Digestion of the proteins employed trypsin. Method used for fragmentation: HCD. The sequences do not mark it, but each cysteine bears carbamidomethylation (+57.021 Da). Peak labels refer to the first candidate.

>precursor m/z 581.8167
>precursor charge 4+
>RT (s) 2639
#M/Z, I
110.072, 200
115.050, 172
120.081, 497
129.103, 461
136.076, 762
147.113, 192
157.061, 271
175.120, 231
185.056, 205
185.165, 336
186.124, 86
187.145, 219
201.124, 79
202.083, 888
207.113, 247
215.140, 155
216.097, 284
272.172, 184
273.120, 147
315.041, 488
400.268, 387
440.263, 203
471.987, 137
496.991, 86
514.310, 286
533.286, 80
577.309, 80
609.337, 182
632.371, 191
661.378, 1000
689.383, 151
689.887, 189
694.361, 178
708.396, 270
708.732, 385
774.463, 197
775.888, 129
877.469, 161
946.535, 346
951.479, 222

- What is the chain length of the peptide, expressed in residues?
  19 amino acid residues.

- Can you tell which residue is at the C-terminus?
  Residue: lysine (K).

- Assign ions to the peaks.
  * 147.11 = y1
* 400.27 = y3
* 514.31 = y4
* 661.38 = y5
* 774.46 = y6
* 689.38 = y10++
* 877.47 = y13++
* 708.40 = y17+++
* 202.08 = b2
* 273.12 = b3
* 694.36 = b12++
* 129.10 = y1-H2O
* 185.06 = b2-NH3
* 577.31 = parent-H2O++++
* 186.12 = internal-GK
* 110.07 = immonium H
* 120.08 = immonium F
* 136.08 = immonium Y
* 689.89 = y10++ M+1
* 708.73 = y17+++ M+1

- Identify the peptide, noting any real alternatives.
  1) SNAGKINYVFRHYIFNPRK: very strong, 99%

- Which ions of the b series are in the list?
  b2, b3 and b12.

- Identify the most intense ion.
  The peak at m/z 661.378 is y5: the last 5 residues (FNPRK), charge 1+.